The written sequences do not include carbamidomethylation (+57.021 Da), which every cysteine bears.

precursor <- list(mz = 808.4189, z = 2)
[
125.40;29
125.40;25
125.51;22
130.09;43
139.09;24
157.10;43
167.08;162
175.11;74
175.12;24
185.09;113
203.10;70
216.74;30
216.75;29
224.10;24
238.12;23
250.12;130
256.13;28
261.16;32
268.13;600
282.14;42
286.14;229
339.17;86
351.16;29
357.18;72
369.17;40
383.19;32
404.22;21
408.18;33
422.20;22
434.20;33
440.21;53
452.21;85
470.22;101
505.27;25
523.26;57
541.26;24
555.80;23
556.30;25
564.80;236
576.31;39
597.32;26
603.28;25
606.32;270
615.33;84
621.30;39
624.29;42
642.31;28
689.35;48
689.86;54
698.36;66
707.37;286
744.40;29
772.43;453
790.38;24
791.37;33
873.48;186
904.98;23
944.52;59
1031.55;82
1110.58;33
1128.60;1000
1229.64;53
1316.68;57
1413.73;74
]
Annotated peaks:
| m/z | ion |
|---|---|
| 175.12 | y1 +R |
| 404.22 | y4 +AAS |
| 505.27 | y5 +T |
| 576.31 | y6 +A |
| 772.43 | y8 +PV |
| 873.48 | y9 +T |
| 944.52 | y10 +A |
| 1031.55 | y11 +S |
| 1128.60 | y12 +P |
| 564.80 | y12^2 |
| 1229.64 | y13 +T |
| 615.33 | y13^2 |
| 1316.68 | y14 +S |
| 1413.73 | y15 +P |
| 707.37 | y15^2 |
| 203.10 | b2 +TT |
| 555.80 | y12-18^2 |
| 606.32 | y13-18^2 |
| 698.36 | y15-18^2 |
| 185.09 | b2-18 |
| 282.14 | b3-18 |
| 369.17 | b4-18 |
| 470.22 | b5-18 |
| 175.11 | a2 |
| 238.12 | internal PSA-18 |
| 256.13 | internal PSA |
| 268.13 | internal TPS-18 |
| 286.14 | internal TPS |
| 357.18 | internal TPSA |
| 383.19 | internal PSTP |
| 541.26 | internal PSTPSA |
| 556.30 | y12-18^2 13C |
Suggested sequence: TTPSTPSATPVATAASR, 99%
Formula: C67H114N20O26; Share of listed intensity explained: 76%; Cleavages seen: 12 of 16; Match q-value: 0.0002; Order not fixed by the main ion series: P10-V11, A14-S16

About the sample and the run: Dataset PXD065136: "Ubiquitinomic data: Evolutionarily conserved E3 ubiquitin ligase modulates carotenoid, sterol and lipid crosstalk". This one is from Phaffia rhodozyma. Sample details: strain: CBS 6938; genotype: wild type; material: cells; time: 12 h culture; extract: K-ε-GG ubiquitin remnant peptide enrichment. Peptides were produced with trypsin as the protease. Tandem mass spectra were obtained on Q Exactive HF-X by means of HCD fragmentation.